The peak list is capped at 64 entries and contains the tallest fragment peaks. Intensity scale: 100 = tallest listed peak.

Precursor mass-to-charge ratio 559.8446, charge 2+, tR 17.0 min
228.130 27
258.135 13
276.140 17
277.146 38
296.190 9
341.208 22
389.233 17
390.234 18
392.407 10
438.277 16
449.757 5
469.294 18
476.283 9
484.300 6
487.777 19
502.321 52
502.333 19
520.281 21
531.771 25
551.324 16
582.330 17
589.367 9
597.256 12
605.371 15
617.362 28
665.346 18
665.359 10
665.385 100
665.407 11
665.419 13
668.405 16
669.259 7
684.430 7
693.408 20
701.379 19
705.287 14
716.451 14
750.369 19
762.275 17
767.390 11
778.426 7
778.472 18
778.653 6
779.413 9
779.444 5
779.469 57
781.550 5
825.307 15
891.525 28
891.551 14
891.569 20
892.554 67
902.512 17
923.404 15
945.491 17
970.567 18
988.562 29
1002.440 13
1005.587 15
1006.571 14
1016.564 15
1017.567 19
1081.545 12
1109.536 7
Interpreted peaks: 389.233 (y3), 502.321 (y4), 665.385 (y5), 778.472 (y6), 891.551 (y7), 1005.587 (y8), 617.362 (b5), 988.562 (y8-17), 589.367 (a5), 551.324 (parent-17^2), 390.234 (IIY internal)
Top candidate: LNIIYLLEK, 0.99
Mods: none | Elemental formula: C54H91N11O14 | Cleavages seen: 6 of 8 | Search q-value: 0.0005 | Protein's organism: Mus musculus | Neutral mass: 1117.675 Da | Order taken from the database: L7-K9

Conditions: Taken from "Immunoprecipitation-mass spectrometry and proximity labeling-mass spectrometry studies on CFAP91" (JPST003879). The biological source of the sample is Mus musculus. Recorded for this sample: method: nanoLC-MS/MS, timsTOF Pro. The peptides result from digestion with trypsin.